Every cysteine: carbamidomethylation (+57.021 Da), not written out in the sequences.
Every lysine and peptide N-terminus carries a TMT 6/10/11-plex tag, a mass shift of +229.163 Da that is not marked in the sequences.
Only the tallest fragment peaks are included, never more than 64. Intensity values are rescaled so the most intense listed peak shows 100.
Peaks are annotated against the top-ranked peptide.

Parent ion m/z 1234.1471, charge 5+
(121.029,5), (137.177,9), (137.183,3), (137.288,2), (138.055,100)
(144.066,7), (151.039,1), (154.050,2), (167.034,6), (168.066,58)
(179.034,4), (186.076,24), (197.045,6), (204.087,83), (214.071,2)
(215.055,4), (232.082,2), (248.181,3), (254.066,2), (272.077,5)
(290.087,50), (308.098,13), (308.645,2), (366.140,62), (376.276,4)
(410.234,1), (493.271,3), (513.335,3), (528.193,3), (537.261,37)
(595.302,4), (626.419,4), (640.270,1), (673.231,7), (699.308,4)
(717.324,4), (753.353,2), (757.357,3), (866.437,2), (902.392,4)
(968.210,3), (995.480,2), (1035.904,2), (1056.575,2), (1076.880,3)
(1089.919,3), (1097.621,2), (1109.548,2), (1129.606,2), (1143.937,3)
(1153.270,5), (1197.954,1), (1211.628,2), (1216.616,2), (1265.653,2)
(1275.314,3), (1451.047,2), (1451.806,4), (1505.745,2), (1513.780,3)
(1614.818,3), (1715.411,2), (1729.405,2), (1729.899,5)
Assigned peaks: -
Assignment: not identified
Neutral mass: 6165.699 Da

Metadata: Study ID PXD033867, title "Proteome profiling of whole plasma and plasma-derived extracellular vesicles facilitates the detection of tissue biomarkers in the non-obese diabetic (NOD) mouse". Origin (species): Mus musculus. Sample conditions: strain: NOD; fraction: HiRIEF fraction 01. The sample was digested using trypsin. The instrument in this experiment was Q Exactive HF; ions were fragmented by HCD.